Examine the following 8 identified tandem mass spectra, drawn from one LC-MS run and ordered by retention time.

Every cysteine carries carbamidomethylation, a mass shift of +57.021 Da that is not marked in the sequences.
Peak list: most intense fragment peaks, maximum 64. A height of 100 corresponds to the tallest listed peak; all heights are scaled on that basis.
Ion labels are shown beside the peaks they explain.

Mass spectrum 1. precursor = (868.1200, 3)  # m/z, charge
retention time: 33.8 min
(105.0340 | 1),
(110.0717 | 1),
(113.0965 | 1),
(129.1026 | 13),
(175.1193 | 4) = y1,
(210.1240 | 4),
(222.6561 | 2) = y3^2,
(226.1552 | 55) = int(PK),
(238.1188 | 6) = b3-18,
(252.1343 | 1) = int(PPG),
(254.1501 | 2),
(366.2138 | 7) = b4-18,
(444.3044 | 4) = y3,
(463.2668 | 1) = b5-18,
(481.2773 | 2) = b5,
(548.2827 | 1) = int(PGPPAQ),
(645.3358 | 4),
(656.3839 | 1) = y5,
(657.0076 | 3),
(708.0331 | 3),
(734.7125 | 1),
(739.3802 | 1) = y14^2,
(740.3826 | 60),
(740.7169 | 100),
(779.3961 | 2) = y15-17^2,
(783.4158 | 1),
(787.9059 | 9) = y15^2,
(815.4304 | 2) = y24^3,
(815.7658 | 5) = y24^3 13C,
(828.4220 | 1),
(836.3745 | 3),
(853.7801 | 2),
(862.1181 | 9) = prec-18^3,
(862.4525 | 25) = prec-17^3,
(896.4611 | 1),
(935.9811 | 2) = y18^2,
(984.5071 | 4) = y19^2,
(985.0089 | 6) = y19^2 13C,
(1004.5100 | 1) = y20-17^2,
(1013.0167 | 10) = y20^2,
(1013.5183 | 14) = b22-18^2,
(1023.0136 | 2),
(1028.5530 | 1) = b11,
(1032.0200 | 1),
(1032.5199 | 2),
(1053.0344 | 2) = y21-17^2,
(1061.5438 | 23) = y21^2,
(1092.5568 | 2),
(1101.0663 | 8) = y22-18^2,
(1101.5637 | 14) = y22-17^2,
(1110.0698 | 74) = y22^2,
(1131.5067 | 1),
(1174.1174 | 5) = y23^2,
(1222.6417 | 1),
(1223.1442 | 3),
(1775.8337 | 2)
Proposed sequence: GTPKPPGPPAQPPGPPNASSNPDLRR [0.90]
Bond coverage: 12 of 25
Organism: Homo sapiens
Order taken from the database: G1-T2, P9-Q11, P13-N21, P22-D23, L24-R25

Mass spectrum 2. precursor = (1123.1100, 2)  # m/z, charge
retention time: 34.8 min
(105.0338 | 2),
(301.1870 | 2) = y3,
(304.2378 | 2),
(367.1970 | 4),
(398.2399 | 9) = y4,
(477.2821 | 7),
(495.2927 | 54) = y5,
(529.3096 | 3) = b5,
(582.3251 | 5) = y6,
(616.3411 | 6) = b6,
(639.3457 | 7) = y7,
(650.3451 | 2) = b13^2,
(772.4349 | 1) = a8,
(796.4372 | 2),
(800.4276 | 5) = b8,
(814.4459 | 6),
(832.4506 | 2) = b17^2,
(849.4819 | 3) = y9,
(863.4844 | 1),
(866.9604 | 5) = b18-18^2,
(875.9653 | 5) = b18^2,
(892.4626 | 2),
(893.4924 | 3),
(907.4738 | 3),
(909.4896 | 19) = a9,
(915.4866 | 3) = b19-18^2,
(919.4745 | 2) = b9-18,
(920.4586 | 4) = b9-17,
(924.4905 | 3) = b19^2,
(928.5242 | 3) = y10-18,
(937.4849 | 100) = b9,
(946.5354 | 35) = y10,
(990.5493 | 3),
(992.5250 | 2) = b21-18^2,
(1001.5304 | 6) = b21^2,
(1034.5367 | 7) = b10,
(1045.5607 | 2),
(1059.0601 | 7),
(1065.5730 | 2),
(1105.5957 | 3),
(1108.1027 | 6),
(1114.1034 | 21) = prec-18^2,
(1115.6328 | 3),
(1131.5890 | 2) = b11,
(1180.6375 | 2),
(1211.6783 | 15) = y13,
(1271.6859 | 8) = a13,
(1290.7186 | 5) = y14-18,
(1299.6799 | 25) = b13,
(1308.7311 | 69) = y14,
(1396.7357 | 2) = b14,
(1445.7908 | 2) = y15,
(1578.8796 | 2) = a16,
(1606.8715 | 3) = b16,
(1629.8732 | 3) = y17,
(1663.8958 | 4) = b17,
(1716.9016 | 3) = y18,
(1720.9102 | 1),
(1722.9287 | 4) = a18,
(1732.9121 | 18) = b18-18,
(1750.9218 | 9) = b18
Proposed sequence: RSSVVSPSHPPPAPPLGSPPGPK [0.99]
Bond coverage: 14 of 22
Organism: Homo sapiens
Order taken from the database: R1-V5, P7-S8, P12-A13, P15-L16, P22-K23

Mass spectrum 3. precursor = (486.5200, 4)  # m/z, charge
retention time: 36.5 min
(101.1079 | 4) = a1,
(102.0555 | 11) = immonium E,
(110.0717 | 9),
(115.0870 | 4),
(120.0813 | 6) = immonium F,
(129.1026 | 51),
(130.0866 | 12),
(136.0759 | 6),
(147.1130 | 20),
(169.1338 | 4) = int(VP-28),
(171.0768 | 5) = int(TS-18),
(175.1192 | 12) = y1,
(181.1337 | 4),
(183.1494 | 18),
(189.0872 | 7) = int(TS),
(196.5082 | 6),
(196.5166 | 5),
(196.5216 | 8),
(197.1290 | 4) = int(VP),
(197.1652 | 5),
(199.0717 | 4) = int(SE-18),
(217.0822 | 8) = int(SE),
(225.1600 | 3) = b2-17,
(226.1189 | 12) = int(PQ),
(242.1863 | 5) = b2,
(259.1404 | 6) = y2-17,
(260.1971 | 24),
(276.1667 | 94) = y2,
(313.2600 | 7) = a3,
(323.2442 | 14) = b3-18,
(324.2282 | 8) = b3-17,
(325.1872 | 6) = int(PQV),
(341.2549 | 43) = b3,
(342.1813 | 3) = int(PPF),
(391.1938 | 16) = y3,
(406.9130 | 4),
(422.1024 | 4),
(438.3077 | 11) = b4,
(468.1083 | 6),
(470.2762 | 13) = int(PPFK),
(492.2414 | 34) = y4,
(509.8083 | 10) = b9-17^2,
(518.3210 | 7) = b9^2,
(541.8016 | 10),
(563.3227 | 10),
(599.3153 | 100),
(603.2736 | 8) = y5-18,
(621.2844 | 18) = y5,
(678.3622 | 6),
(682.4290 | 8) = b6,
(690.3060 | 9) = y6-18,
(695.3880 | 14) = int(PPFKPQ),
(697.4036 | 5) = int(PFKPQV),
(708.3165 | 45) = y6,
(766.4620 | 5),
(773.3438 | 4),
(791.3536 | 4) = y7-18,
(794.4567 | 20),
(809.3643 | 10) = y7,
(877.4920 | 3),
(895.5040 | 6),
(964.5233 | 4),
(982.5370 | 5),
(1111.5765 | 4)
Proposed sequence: KLVPPFKPQVTSETDTR [0.99]
Bond coverage: 12 of 16
Organism: Homo sapiens
Order taken from the database: K1-L2, P5-F6, K7-Q9

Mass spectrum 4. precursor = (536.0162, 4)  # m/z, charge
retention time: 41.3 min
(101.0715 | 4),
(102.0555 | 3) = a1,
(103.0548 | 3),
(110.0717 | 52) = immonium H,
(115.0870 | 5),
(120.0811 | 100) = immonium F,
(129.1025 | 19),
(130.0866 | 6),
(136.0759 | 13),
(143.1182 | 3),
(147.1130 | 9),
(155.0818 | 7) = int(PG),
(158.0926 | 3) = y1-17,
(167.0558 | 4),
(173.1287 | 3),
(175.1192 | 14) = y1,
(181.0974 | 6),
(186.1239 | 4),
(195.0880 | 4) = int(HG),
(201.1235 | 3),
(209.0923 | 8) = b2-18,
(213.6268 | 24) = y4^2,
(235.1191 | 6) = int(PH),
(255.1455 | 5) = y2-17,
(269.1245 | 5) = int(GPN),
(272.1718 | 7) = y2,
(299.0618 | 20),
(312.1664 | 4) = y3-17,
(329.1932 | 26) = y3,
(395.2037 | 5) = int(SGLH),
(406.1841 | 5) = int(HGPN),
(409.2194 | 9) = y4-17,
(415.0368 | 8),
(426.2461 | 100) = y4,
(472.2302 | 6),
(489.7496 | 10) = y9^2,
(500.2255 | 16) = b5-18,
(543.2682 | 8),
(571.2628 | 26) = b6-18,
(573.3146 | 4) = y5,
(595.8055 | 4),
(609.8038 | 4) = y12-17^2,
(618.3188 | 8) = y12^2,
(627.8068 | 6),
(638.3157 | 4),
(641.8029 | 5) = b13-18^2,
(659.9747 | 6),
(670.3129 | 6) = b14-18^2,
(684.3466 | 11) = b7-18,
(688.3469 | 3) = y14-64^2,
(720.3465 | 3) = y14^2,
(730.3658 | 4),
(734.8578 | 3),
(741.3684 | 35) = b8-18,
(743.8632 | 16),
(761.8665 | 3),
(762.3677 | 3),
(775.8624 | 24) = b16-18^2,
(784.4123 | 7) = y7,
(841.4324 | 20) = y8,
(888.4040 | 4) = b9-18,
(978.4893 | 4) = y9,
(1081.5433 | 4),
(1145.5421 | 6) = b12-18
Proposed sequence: EPGPHALGM[+15.9949]SGLHGPNFPGPR [0.99]
Bond coverage: 10 of 20
Organism: Homo sapiens
Order taken from the database: E1-L7, G8-M9, S10-L12, P15-N16

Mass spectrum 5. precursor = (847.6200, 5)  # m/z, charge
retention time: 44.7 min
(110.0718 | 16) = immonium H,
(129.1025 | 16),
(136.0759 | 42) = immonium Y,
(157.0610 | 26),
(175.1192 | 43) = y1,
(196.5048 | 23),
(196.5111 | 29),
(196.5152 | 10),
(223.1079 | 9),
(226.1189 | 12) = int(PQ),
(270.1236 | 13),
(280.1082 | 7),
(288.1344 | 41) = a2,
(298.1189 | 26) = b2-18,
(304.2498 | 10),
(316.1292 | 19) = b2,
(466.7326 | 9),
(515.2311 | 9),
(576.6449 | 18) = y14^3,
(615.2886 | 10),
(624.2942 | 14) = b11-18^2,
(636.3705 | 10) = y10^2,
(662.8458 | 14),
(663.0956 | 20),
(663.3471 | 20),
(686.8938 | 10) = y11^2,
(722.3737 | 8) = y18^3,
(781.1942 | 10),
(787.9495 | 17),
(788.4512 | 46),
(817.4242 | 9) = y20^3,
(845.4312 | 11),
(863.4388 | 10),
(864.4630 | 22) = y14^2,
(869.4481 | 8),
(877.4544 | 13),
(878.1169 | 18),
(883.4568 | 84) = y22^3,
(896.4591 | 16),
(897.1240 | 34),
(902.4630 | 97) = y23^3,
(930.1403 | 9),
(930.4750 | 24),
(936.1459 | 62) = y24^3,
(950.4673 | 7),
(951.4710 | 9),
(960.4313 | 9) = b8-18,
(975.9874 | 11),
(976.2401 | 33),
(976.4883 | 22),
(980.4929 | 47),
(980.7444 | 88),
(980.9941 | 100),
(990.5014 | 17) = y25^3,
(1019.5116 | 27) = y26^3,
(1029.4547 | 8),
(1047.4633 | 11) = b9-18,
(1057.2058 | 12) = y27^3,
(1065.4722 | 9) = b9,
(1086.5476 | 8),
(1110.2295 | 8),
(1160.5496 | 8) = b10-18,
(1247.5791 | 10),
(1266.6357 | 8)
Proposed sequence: EWPQTHQASISYTGPTERPPNEPEETPVQRPSLYRR [0.90]
Bond coverage: 13 of 35
Organism: Homo sapiens
Order taken from the database: E1-W2, P3-S9, P15-T16, E17-R18, P19-E22, P23-E25, P27-R35

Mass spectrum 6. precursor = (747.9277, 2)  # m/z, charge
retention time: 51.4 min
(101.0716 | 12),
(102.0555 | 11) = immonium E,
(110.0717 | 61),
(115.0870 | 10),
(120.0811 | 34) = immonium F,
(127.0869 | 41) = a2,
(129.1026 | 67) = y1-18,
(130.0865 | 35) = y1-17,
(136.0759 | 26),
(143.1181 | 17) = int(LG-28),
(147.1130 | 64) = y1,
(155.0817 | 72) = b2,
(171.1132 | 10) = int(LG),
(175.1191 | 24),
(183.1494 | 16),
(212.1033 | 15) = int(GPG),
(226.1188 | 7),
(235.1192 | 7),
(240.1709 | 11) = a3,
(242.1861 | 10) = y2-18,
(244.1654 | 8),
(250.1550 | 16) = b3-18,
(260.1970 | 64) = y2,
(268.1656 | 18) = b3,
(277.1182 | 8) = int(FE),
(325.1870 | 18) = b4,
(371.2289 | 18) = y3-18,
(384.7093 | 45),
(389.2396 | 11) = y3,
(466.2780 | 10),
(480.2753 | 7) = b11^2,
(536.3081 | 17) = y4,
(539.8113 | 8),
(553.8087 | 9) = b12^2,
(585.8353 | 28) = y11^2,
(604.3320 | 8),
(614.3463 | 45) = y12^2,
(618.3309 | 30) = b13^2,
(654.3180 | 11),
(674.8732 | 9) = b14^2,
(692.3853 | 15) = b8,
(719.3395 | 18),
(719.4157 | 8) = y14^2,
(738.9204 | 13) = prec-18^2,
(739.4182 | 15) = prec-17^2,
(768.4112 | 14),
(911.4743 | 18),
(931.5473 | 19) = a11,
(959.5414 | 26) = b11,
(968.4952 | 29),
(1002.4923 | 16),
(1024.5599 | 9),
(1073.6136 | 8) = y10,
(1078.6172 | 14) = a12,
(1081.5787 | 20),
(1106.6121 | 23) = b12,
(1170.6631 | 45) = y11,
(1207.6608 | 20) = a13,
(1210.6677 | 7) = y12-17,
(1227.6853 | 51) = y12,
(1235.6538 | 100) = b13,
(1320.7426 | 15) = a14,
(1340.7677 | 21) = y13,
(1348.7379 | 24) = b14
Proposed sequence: GPLGPGGRGPIFELK [0.99]
Bond coverage: 10 of 14
Organism: Homo sapiens
Order taken from the database: G6-R8, G9-I11

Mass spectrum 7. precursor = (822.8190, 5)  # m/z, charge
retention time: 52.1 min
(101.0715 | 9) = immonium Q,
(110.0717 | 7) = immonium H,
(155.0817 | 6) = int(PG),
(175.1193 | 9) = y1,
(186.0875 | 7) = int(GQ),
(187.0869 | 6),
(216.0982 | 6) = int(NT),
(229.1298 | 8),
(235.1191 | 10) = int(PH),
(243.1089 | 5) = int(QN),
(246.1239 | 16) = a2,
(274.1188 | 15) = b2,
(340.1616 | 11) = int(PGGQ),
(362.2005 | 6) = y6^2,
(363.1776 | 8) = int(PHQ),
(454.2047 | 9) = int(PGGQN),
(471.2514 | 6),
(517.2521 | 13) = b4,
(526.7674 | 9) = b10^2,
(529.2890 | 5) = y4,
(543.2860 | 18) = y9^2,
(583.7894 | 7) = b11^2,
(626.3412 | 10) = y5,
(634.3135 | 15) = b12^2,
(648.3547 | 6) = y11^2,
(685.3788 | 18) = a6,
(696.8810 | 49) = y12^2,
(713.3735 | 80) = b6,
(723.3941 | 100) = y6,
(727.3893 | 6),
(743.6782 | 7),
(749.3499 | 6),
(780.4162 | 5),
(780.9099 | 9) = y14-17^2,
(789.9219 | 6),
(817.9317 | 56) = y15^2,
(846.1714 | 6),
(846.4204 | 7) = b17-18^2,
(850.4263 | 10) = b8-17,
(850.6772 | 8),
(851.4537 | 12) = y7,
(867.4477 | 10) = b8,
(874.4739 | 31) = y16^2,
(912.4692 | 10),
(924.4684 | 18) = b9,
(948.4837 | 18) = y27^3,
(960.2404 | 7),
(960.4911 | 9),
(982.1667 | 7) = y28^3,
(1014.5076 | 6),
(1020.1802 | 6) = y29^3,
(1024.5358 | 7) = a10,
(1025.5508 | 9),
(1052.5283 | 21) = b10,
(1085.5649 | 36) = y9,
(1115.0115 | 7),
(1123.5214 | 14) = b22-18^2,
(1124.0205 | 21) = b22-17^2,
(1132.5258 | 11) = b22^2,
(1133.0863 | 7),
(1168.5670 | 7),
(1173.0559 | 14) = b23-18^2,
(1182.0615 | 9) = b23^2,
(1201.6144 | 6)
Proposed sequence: SWSRPVPGGQNTGGSQLHSENSVIGQGPPLPHQPPPAWR [0.99]
Bond coverage: 19 of 38
Organism: Homo sapiens
Order taken from the database: S1-W2, S3-R4, P5-V6, P7-G8, G13-S22, G25-G27, P29-L30, P31-H32, P36-W38

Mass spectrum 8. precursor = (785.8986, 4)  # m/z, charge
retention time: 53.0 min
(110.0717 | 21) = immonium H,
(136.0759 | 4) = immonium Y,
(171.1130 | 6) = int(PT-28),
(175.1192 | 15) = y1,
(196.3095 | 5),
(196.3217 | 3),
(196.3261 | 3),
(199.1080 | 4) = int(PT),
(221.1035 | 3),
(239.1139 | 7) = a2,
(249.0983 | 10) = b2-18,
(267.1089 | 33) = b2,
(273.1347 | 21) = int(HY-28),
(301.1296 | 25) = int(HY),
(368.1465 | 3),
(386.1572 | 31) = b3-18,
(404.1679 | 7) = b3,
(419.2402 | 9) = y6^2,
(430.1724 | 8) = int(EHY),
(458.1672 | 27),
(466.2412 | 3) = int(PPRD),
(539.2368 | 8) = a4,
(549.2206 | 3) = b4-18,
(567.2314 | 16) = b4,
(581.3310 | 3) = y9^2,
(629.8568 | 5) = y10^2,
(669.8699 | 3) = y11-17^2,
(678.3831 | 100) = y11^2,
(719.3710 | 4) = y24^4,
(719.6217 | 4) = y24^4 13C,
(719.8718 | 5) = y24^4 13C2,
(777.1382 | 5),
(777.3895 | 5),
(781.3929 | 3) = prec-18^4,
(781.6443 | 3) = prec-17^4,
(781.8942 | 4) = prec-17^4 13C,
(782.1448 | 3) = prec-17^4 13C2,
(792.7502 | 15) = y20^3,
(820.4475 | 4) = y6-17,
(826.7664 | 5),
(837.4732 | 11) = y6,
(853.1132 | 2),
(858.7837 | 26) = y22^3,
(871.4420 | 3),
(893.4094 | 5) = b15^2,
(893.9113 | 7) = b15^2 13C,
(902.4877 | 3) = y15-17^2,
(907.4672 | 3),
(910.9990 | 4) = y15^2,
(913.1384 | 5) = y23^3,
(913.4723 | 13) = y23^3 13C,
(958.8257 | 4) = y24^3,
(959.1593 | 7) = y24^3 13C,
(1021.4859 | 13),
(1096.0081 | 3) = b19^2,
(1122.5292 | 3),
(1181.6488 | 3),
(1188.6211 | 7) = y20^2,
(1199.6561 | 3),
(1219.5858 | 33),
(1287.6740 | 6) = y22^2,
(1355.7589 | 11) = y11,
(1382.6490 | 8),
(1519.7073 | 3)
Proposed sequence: HEHYPTPSGWQPPRDPPPNLPYFVRR [0.90]
Bond coverage: 11 of 25
Organism: Homo sapiens
Order taken from the database: H1-E2, P5-T6, P7-Q11, P12-D15, P18-N19, P21-R25

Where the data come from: Species: Homo sapiens. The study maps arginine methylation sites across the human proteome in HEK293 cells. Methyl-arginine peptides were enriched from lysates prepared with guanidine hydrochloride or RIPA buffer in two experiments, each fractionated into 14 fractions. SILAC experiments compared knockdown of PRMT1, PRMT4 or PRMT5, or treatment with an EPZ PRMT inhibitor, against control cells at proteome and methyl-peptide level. Recorded for this sample: strain: HEK293; material: cells; fraction: 04. Protease: trypsin. The spectra were recorded with HCD fragmentation.